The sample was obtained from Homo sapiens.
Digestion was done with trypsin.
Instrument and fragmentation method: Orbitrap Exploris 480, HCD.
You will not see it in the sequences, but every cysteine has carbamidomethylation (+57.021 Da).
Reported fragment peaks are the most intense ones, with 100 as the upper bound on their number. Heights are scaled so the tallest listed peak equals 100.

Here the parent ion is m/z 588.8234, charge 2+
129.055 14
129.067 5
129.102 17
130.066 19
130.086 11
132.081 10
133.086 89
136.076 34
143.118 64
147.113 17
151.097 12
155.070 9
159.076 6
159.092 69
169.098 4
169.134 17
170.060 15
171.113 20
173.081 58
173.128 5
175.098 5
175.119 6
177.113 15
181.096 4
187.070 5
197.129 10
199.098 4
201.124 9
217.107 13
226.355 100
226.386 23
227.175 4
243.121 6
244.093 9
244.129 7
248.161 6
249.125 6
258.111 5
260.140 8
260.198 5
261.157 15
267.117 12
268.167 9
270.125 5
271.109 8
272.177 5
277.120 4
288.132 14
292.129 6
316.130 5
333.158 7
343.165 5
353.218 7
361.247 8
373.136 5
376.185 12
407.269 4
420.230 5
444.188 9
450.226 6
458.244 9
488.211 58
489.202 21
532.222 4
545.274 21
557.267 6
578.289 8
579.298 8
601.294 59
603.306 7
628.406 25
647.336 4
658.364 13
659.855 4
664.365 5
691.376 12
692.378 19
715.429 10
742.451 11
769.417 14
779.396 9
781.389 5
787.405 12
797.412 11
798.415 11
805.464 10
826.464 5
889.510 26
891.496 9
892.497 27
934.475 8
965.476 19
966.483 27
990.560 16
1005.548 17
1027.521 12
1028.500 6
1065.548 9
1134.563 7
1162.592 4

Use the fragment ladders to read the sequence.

Taking the precursor at m/z 588.8234 with its charge of 2+, we get a neutral mass of 1175.632 Da.

y-ion series, C-terminus onward, starting at 19.018 (water plus a proton):
y1 147.113: +128.095 = K
y2 248.161: +101.048 = T
y3 361.247: +113.086 = L/I
y? 628.406: +267.159 = a gap, left open
y? 742.451: +114.045 = N
y? 889.510: +147.059 = F
y? 990.560: +101.050 = T
Delta mass, final y ion to intact peptide (MH+): 186.08 = W

These singly charged ions give only part of the sequence: WTFN(267.159 Da)LTK. Any L could be I.

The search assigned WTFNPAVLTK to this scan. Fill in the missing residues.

267.159 = PAV (calculated 267.158)
Total: 1175.634 Da calculated, 1175.632 Da from the precursor.

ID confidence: 99%
Peaks accounted for: y(1)-H2O at 129.102 | y(1)-NH3 at 130.086 | y(1) at 147.113 | immonium W at 159.092 | y(2) at 248.161 | a(2) at 260.140 | b(2)-H2O at 270.125 | b(2) at 288.132 | y(3) at 361.247 | b(4)-NH3 at 532.222 | y(6) at 628.406 | y(7) at 742.451 | y(8) at 889.510 | y(9) at 990.560
Likely also present: RTDDIPVWDQEFLK/3 at m/z 587.97, with y(2) at 260.198 | y(3) at 407.269 | b(4) at 488.211 | b(5) at 601.294 | y(5) at 664.365 | y(6) at 779.396 | b(7) at 797.412 | y(7) at 965.476